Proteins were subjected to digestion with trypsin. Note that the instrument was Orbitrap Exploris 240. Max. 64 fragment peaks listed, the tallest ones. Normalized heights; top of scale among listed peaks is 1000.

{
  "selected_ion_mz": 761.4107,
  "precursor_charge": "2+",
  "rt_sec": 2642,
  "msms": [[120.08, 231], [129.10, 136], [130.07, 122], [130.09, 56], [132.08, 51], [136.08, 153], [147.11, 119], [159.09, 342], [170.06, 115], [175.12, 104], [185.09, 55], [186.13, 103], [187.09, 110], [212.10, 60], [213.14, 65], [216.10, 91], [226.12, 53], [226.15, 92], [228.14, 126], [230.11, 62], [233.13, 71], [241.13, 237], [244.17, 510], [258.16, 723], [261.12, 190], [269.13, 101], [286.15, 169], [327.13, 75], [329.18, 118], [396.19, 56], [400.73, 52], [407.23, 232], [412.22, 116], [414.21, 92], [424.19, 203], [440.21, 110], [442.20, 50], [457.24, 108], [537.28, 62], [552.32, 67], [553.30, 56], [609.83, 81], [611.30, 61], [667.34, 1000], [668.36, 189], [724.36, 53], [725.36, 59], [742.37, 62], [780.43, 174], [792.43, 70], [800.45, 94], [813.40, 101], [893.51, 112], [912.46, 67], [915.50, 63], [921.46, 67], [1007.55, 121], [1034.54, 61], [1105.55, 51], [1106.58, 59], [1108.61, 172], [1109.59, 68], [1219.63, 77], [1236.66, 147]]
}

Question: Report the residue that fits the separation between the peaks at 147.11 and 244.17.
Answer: Spacing 97.06 -> proline (P), residue mass 97.05.

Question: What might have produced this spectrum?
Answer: WVQTNIIPYYPK - 0.99

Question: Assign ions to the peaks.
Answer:
- y1-H2O, 129.10
- y1-NH3, 130.09
- Y immonium, 136.08
- y1, 147.11
- W immonium, 159.09
- internal QT-H2O, 212.10
- internal TN, 216.10
- y2-H2O, 226.15
- internal VQ, 228.14
- internal QT, 230.11
- internal PY-CO, 233.13
- y2, 244.17
- a2, 258.16
- internal PY, 261.12
- b2, 286.15
- internal VQT, 329.18
- y3, 407.23
- b3, 414.21
- internal PYY, 424.19
- internal QTNI, 457.24
- y10-H2O²⁺, 609.83
- y5, 667.34
- b6-NH3, 725.36
- y6, 780.43
- y7, 893.51
- y8, 1007.55
- y9, 1108.61
- y10-NH3, 1219.63
- y10, 1236.66

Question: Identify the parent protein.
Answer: glucan endo-1,3-beta-D-glucosidase (OLEA9_A089531, A0A8S0UUF6), residues 102 to 113 (shared; other genes: 3).